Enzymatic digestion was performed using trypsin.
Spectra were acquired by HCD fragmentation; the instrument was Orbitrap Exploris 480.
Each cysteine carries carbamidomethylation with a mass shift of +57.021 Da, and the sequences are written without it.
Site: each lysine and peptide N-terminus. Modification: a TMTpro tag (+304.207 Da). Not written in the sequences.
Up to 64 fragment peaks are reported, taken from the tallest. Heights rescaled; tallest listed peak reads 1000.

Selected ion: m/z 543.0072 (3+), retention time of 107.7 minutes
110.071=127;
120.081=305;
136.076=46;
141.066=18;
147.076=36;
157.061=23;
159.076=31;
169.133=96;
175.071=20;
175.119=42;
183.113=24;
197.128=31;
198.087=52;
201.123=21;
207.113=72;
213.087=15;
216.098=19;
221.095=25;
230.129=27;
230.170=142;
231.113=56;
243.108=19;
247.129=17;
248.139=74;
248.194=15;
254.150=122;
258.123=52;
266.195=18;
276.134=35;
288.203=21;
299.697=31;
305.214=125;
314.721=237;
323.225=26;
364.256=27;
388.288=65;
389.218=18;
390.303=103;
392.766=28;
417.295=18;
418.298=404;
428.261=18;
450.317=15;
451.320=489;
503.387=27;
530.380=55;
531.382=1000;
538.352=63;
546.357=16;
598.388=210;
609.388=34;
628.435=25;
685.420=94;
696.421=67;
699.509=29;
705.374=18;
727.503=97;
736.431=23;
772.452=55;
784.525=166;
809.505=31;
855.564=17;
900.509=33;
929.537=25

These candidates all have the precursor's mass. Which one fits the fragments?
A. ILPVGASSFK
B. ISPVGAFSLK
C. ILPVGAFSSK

A: ILPVGASSFK. Matched b and y ions by option: 12 for A, 2 for B and 10 for C.

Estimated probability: 99%
Assigned peaks:
imm. F	120.081
AS-H2O internal	141.066
SS-CO internal	147.076
SS-H2O internal	157.061
AS internal	159.076
PV-CO internal	169.133
SS internal	175.071
PV internal	197.128
GAS-H2O internal	198.087
GAS internal	216.098
PVG internal	254.150
y2²⁺	299.697
intact tag	305.214
a1	390.303
b1	418.298
y1	451.320
a2	503.387
b2	531.382
y2	598.388
b3	628.435
y3	685.420
a4	699.509
b4	727.503
y4	772.452
b5	784.525
b6	855.564
y6	900.509